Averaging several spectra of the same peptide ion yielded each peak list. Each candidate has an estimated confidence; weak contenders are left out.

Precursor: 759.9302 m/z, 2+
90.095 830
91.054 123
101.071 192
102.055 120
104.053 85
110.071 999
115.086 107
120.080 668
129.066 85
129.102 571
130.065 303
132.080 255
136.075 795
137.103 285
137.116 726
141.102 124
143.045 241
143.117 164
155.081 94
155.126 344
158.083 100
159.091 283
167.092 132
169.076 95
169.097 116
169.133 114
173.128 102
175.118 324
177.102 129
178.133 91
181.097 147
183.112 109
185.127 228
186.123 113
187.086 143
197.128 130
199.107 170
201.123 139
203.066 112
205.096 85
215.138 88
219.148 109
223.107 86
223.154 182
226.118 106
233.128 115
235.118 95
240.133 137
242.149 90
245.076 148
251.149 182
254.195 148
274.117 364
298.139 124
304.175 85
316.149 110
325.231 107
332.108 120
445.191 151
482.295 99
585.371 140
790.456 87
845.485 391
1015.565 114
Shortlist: {"LSDELK(+8)QAMAVAVK(+8)": "highly likely"}
Elemental formula: C53[13C]12H115N13[15N]4O21S
Intensity explained: 18%
Bonds covered: 6 of 13
From protein: Histidinol dehydrogenase (hisD, P06988)
Stretches of unproven order: L1-S2, L5-V11
Fragment matches: Q immonium (101.071) | E immonium (102.055) | M immonium (104.053) | y1-H2O (137.116) | y1 (155.126) | a2 (173.128) | b2-H2O (183.112) | b2 (201.123) | y2 (254.195) | b3-H2O (298.139) | b3 (316.149) | y3 (325.231) | b4 (445.191)

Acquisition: Source organism: Escherichia coli. The fragments were produced by HCD.